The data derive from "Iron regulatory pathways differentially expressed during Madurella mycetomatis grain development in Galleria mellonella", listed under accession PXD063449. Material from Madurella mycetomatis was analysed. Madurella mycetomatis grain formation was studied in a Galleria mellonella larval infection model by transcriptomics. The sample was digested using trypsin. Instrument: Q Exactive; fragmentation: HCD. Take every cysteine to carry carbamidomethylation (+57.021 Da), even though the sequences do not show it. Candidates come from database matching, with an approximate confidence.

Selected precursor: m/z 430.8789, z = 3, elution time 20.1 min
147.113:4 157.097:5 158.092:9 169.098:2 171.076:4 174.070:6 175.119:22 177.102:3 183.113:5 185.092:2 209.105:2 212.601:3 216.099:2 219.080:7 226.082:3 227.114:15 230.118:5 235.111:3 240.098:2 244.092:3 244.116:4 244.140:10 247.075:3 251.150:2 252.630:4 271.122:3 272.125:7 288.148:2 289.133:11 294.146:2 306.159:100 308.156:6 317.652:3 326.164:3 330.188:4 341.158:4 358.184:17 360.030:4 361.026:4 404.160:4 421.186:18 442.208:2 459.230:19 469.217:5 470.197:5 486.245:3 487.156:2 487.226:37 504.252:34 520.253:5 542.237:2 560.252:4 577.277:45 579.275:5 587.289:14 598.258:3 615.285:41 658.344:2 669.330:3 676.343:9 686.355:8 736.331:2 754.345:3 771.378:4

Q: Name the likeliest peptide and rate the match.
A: SRNEQVGVDMR - 99%

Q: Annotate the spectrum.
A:
306.16	y2
577.28	y5
615.29	b5
487.23	b4
175.12	y1
459.23	a4
421.19	y3
358.18	b3
227.11	b2-NH3
587.29	a5
289.13	y2-NH3
244.14	b2
158.09	y1-NH3
676.34	y6
272.13	GVD internal
219.08	DM-CO internal
157.10	VG internal
469.22	b4-H2O
520.25	y4
470.20	b4-NH3
771.38	b7
330.19	a3
404.16	y3-NH3
560.25	y5-NH3
341.16	b3-NH3
244.12	b4++
247.08	DM internal
754.35	b7-NH3
226.08	NE-H2O internal
244.09	NE internal
235.11	b4-H2O++
598.26	b5-NH3
216.10	NE-CO internal
288.15	y2-H2O

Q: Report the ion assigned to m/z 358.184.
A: The ion b3 gives the peak at m/z 358.184; it corresponds to the first 3 residues (SRN), charge 1+.

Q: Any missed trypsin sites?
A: Total missed: 1 (after R2).

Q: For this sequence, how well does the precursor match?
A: Theoretical m/z 430.8788; mass error +0.2 ppm.